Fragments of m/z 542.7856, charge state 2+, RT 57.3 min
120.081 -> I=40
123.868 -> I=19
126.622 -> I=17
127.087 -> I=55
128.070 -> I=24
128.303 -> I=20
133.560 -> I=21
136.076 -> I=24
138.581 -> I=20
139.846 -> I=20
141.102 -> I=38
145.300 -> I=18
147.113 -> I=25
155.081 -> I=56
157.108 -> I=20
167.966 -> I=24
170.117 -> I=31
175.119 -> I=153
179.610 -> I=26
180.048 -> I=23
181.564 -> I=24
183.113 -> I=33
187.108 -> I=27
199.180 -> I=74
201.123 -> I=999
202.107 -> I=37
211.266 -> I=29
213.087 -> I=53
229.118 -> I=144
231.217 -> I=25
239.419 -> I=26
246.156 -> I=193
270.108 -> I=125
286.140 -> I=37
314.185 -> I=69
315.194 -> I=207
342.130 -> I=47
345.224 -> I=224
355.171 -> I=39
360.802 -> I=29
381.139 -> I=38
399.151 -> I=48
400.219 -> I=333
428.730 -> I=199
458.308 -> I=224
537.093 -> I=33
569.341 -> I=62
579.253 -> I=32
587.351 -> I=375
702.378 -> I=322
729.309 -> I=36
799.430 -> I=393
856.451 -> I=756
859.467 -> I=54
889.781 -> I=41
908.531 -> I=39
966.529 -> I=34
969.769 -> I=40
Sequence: DLGPDELVAR, probability 99%
Mods: none; Formula: C46H77N13O17; Calculated mass: 1083.5560 Da; Precursor error: +0.6 ppm; Share of listed intensity explained: 78%; Cleavages seen: 8 of 9; Protein's organism: Candidatus Thiodictyon; Neutral mass: 1083.557 Da
Annotated peaks: internal GP-CO = 127.087, internal GP = 155.081, y1-H2O = 157.108, y1 = 175.119, a2 = 201.123, internal PD = 213.087, b2 = 229.118, y2 = 246.156, internal GPD = 270.108, b3 = 286.140, internal PDE = 342.130, y3 = 345.224, internal GPDE = 399.151, y7++ = 400.219, y8++ = 428.730, y4 = 458.308, y5-H2O = 569.341, y5 = 587.351, y6 = 702.378, y7 = 799.430, y8 = 856.451

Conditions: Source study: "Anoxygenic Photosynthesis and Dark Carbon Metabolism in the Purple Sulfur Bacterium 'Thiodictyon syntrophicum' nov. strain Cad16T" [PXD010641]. Origin (species): Candidatus Thiodictyon syntrophicum str. Cad16. Proteolytic enzyme: trypsin. Acquisition: HCD on Q Exactive.